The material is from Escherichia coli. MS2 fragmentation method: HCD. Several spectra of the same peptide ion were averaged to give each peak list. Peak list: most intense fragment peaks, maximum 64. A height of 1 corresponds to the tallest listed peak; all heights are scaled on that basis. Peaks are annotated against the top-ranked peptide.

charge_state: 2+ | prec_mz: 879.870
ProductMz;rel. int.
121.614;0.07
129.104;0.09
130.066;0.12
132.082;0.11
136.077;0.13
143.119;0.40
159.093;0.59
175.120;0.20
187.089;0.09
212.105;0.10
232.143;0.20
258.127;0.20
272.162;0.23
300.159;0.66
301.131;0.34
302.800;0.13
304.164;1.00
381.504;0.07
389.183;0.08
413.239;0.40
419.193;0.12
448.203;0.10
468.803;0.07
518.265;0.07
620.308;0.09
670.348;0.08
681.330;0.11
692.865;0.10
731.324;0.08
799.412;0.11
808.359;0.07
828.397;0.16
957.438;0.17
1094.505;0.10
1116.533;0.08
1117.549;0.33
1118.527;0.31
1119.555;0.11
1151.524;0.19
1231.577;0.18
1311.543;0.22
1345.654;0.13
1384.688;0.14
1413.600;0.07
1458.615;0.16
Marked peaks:
immonium Y: 136.077
immonium W: 159.093
y1: 175.120
b2: 301.131
y2: 304.164
y3: 419.193
b3: 448.203
y4: 518.265
y5: 681.330
y6: 828.397
y7: 957.438
y8: 1094.505
y9: 1151.524
y10: 1311.543
y11: 1458.615
Rank 1: [+43.0058]-AWFC[+57.0215]GHEFYVDER
Reliability: 0.99
PTMs: carbamylation on the N-terminus and carbamidomethylation on C4; Chemical formula: C80H103N21O23S; Backbone bonds with an ion: 11 of 12; Organism: Escherichia coli; Order taken from the database: A1-W2